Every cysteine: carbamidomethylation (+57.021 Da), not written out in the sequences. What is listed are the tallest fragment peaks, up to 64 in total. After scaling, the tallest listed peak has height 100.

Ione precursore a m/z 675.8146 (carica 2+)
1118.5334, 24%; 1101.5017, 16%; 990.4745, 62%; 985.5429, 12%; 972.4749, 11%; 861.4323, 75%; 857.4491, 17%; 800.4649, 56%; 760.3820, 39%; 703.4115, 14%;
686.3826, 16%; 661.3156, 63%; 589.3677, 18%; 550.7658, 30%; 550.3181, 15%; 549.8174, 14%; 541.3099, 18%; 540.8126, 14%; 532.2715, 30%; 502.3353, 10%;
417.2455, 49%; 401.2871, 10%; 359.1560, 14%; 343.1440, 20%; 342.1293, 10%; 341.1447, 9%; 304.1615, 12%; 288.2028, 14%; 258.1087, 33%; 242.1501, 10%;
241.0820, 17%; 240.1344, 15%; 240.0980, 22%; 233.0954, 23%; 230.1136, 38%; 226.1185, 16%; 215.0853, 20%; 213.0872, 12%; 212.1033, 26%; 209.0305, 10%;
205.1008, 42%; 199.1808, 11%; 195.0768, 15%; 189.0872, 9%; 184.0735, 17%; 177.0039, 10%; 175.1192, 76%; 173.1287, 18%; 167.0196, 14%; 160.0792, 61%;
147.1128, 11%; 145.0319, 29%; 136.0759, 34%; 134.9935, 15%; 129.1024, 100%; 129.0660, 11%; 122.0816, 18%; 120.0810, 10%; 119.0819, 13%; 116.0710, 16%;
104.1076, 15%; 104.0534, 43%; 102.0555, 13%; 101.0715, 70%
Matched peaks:
* 175.1192 = y1 +R
* 304.1615 = y2 +E
* 417.2455 = y3 +L
* 532.2715 = y4 +D
* 661.3156 = y5 +E
* 760.3820 = y6 +V
* 861.4323 = y7 +T
* 990.4745 = y8 +E
* 1118.5334 = y9 +Q
* 233.0954 = b2 +MT
* 1101.5017 = y9-NH3
* 550.7658 = y9-H2O++
* 215.0853 = b2-H2O
* 343.1440 = b3-H2O
* 205.1008 = a2
* 341.1447 = internal TQE-H2O
* 359.1560 = internal TQE
* 101.0715 = immonium Q
* 102.0555 = immonium E
* 104.0534 = immonium M
ID: MTQETVEDLER
Confidence in the match: 0.99
Mods: none | Theoretical neutral mass: 1349.6133 Da | Error: +1.0 ppm | Matched intensity: 45% | Cleavages seen: 9 of 10 | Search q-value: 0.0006

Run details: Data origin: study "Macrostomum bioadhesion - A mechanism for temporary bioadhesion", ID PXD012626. Biological source: Macrostomum lignano. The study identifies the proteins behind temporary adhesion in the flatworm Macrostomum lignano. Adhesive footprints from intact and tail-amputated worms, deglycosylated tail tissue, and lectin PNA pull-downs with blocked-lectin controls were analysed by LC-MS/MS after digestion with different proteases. Experimental condition: strain: DV1. The proteins underwent trypsin digestion. Note that the data were acquired on Q Exactive with HCD fragmentation.